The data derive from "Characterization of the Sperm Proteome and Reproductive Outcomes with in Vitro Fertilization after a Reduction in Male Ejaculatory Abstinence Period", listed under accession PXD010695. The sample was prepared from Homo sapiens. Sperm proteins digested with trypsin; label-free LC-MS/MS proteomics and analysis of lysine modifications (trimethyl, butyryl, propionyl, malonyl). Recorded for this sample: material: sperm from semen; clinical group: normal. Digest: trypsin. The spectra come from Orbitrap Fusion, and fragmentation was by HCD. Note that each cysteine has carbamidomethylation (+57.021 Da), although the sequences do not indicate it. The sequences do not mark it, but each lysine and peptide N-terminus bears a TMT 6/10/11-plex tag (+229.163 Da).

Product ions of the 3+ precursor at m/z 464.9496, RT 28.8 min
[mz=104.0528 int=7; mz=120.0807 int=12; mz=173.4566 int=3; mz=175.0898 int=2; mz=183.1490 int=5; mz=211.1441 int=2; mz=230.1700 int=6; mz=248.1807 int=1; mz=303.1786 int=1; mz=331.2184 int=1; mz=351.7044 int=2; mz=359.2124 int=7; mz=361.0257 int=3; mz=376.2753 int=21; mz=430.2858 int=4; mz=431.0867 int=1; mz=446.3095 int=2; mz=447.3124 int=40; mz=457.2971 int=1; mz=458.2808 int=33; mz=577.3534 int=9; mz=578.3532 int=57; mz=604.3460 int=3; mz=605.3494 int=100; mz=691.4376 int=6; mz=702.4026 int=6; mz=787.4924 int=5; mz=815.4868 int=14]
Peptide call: EVFPIMAK
Confidence in the match: firm, 99%
Modified residues: only the fixed ones; Calculated monoisotopic mass: 1391.8252 Da; Precursor mass error: +1.2 ppm; Matched intensity: 95%; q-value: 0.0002; Source protein: Mannose-1-phosphate guanylyltransferase catalytic subunit beta (GMPPB, Q9Y5P6); Neutral mass: 1391.827 Da; Residues the ladder does not order: none
Explained peaks: 104.0528 M immonium; 120.0807 F immonium; 183.1490 PI-CO internal; 211.1441 PI internal; 230.1700 cleaved tag; 331.2184 a1; 359.2124 b1; 376.2753 y1; 430.2858 a2; 447.3124 y2; 458.2808 b2; 577.3534 a3; 578.3532 y3; 605.3494 b3; 691.4376 y4; 702.4026 b4; 787.4924 a5; 815.4868 b5